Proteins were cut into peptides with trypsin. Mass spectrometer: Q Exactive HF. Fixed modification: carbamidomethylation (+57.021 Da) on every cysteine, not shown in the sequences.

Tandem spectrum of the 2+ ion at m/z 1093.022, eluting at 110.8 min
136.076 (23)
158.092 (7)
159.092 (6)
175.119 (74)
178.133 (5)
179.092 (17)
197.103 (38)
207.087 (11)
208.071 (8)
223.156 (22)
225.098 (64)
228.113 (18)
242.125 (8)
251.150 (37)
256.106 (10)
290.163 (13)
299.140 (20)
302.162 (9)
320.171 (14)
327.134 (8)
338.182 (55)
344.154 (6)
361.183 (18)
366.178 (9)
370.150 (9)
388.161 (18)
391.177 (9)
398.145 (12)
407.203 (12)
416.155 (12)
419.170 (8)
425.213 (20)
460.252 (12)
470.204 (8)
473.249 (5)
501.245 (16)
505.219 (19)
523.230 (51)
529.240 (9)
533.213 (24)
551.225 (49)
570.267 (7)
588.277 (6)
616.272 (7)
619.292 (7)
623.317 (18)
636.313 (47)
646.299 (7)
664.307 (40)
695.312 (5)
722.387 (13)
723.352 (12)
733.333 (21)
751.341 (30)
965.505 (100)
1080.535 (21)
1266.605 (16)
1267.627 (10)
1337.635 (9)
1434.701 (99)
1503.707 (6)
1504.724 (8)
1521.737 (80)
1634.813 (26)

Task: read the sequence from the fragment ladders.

The precursor at m/z 1093.022, charge 2+, has a neutral mass of 2184.029 Da.

y series, read from the C-terminus, starting from water plus a proton (19.018):
y1 175.119: +156.101 = R
y ion 361.183: +186.064 = a gap that could be W, or A + D, or E + G
y ion 460.252: +99.069 = V
y ion 623.317: +163.065 = Y
y ion 722.387: +99.070 = V
y ion 965.505: +243.118 = a gap that could be D + K, or G + W, or R + S
y ion 1080.535: +115.030 = D
y ion 1266.605: +186.070 = W
y ion 1337.635: +71.030 = A
y ion 1434.701: +97.066 = P
y ion 1521.737: +87.036 = S
y ion 1634.813: +113.076 = L/I
Subtracting the last y ion from MH+: 550.22 = an unassigned stretch

b ladder as read from the N-terminus, with a proton (1.007) as the base:
b2 327.134: +326.127 = a mass that would fit Y + Y
b4 551.225: +224.091 = a gap that could be H + S
b5 664.307: +113.082 = L/I
b6 751.341: +87.034 = S

Result: (326.127 Da)(224.091 Da)LSPAWD(243.118 Da)VYV(186.064 Da)R, incomplete where a mass is shown. Leu and Ile weigh the same, so both are written L.

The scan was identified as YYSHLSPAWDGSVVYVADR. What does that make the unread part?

326.127: YY, 326.127 by calculation
224.091: SH, 224.091 by calculation
243.118: GSV, 243.122 by calculation
186.064: AD, 186.064 by calculation
Total: 2184.028 Da calculated, 2184.029 Da from the precursor.

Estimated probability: 0.99
Interpreted peaks:
ion	m/z
y_9	965.51
y_13	1434.70
y_14	1521.74
y_1	175.12
SH internal	225.10
SHL internal	338.18
a_4	523.23
b_4	551.23
a_5	636.31
b_5	664.31
SH-28 internal	197.10
HL internal	251.15
b_6	751.34
y_15	1634.81
b_4-18	533.21
imm(Y)	136.08
HL-28 internal	223.16
y_10	1080.54
b_6-18	733.33
SHLS internal	425.21
a_2	299.14
y_3	361.18
YSH internal	388.16
y_5	623.32
YSHL internal	501.25
y_11	1266.61
SHL-18 internal	320.17
y_6	722.39
a_6	723.35
y_4	460.25
SH-18 internal	207.09
y_12	1337.64
YSH-18 internal	370.15
PAWD internal	470.20
b_2	327.13
y_1-17	158.09
b_5-18	646.30
y_3-17	344.15
imm(W)	159.09
y_14-18	1503.71